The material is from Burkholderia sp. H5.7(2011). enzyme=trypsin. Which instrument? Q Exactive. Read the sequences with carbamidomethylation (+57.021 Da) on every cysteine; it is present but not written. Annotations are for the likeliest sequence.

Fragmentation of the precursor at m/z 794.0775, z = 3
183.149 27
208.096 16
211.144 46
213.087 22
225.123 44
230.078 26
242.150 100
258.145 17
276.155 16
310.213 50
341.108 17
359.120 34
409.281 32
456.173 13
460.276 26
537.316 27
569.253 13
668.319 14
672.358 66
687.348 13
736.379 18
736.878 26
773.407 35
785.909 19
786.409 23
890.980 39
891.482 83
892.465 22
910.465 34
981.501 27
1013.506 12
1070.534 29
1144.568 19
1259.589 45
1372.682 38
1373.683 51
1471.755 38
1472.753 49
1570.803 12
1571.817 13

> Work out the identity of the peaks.
183.149 int. PL-CO, 211.144 int. PL, 213.087 int. PD, 225.123 b2-NH3, 230.078 int. ND, 242.150 b2, 258.145 y2-H2O, 276.155 y2, 310.213 int. PLV, 341.108 int. NDE-H2O, 359.120 int. NDE, 409.281 int. PLVV, 456.173 int. NDEP, 460.276 y4, 672.358 y6, 736.379 y13++, 736.878 y13++ 13C, 773.407 y7, 785.909 y14++, 786.409 y14++ 13C, 890.980 y16++, 891.482 y16++ 13C, 892.465 y8-H2O, 910.465 y8, 981.501 y9, 1144.568 y10, 1259.589 y11, 1372.682 y12, 1373.683 y12 13C, 1471.755 y13, 1472.753 y13 13C, 1570.803 y14, 1571.817 y14 13C

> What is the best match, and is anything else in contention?
- LQNDEPLVVIDYAHTPDALEK (very high)